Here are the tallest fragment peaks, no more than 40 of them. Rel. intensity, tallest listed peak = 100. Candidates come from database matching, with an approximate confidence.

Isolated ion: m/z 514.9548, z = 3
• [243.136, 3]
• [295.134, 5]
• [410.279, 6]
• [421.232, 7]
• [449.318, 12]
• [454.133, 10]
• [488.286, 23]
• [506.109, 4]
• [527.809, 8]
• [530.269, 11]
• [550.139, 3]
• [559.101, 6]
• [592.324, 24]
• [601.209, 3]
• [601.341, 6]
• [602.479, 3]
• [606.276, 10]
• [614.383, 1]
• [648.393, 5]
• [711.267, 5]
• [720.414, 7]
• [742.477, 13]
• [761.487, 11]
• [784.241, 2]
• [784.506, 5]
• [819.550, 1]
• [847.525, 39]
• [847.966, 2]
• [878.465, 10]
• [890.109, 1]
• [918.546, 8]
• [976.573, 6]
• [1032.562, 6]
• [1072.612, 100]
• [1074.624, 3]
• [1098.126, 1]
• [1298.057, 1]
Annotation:
- 421.232: y3
- 847.525: y7
- 918.546: y8
- 488.286: y9 2+
- 1072.612: y10
- 601.341: y11 2+
- 527.809: y10-H2O 2+
- 592.324: y11-H2O 2+
- 878.465: b9-H2O
Potential peptides:
1. DLLEPGASILLHHK [90%]
Modified residues: none
Elemental formula: C70H115N19O20
Precursor mass error: -9.1 ppm
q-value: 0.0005
Protein match: 26S proteasome regulatory subunit 4 homolog (PDIGIT_LOCUS6434, A0A9W4XQ74)
Residues: 164-177
Order not fixed by the main ion series: D1-L3, S8-L11, H12-K14

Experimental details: The biological material was derived from Periconia digitata. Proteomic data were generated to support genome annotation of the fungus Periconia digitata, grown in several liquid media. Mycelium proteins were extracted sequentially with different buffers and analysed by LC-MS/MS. Conditions of this sample: strain: Y3 (CNCM I-4278); material: mycelium. The digesting enzyme was trypsin. The instrument was timsTOF Pro.